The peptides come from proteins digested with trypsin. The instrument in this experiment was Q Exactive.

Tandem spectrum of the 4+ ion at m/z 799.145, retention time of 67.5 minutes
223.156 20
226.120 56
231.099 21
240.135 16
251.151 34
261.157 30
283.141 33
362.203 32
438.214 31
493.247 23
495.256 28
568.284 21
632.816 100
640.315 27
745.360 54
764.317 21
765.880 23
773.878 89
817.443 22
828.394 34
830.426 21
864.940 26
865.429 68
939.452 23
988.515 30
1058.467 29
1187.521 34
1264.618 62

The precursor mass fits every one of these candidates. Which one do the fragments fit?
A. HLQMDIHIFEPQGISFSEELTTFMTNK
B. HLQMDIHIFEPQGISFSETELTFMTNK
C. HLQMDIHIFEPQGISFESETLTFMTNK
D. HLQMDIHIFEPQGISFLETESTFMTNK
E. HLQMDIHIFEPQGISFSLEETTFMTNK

D fits best. Counting the matched b and y ions gives 13 for A, 13 for B, 13 for C, 16 for D and 13 for E.

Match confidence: 99%
Peak labels: 223.16 a(2); 226.12 PQ internal; 231.10 ET internal; 251.15 b(2); 261.16 y(2); 283.14 PQG internal; 362.20 y(3); 438.21 b(7)++; 493.25 y(4); 568.28 b(9)++; 632.82 b(10)++; 640.32 y(5); 745.36 b(12)++; 773.88 b(13)++; 828.39 y(7); 830.43 b(14)++; 864.94 b(15)-H2O++; 865.43 b(15)-NH3++; 988.52 b(8); 1058.47 y(9); 1187.52 y(10); 1264.62 b(10)